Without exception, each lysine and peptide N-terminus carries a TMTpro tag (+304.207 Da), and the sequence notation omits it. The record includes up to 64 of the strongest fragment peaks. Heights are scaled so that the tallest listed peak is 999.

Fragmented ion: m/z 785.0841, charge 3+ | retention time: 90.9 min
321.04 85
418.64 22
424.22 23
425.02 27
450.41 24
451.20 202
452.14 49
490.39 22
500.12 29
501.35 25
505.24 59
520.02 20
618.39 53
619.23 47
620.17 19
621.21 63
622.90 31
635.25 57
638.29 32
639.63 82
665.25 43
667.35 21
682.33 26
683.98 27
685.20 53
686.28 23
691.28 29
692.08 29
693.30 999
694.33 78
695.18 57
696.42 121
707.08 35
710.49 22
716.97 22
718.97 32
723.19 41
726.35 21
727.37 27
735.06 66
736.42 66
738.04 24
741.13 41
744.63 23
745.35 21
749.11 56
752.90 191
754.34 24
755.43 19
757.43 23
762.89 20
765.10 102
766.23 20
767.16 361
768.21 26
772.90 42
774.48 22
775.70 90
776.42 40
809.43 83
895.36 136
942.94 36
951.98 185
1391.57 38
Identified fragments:
451.20  y1
452.14  y1 isotope
621.21  y3
639.63  b10++
696.42  b11++
736.42  y4
752.90  b12++ or y12++
809.43  b13++
895.36  b15++
1391.57  b11
Best match: EDDEGGGDQAIILDGIK
Conf.: 0.99
Molecular formula: C88[13C]14H167N21[15N]4O37
Precursor mass error: -0.0 ppm
Bond coverage: 6 of 16
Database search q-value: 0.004
Source protein: Exosome complex component RRP45 (EXOSC9, Q06265)
Precursor neutral mass: 2352.230 Da

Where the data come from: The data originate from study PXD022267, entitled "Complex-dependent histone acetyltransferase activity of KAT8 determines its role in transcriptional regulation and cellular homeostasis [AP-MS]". Sample: Homo sapiens. The sample: strain: THP-1; material: cells, anti-FLAG immunoprecipitate; treatment: anti-FLAG pull-down; mixed bait: parental, FLAG-KANSL2, FLAG-KANSL3, FLAG-KAT8. Proteolysis: trypsin. Acquisition: CID on Orbitrap Fusion Lumos. Fragment masses are of low resolution, good to about 0.5 m/z.